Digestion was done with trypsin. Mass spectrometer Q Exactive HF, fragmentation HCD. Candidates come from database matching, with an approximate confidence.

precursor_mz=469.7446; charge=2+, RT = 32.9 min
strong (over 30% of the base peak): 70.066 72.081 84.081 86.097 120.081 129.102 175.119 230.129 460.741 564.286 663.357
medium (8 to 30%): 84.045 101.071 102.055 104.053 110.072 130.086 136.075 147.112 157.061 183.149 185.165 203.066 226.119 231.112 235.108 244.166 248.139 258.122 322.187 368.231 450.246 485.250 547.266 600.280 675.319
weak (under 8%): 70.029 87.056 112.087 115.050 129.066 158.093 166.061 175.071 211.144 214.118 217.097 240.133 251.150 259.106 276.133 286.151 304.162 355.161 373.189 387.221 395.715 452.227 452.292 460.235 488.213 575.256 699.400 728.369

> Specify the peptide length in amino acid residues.
7 residues in total.

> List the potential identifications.
QFVNQFR
Posterior probability: 99%

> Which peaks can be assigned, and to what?
| m/z | ion |
|---|---|
| 72.081 | immonium V |
| 120.081 | immonium F |
| 460.741 | prec-H2O^2+ |
| 175.119 | y_1 |
| 564.286 | y_4 |
| 663.357 | y_5 |
| 322.187 | y_2 |
| 258.122 | b_2-H2O |
| 248.139 | a_2 |
| 101.071 | a_1 |
| 84.045 | immonium Q-NH3 |
| 450.246 | y_3 |
| 547.266 | y_4-NH3 |
| 600.280 | b_5-NH3 |
| 214.118 | int VN |
| 87.056 | immonium N |
| 259.106 | b_2-NH3 |
| 112.087 | immonium R-NH3 |
| 158.093 | y_1-NH3 |
| 276.133 | b_2 |

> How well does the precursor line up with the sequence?
Against the calculated m/z of 469.7458, the error is -2.5 ppm.

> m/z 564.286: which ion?
Peak at m/z 564.286, assigned y_4: the last 4 residues (NQFR), charge 1+.

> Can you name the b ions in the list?
b2.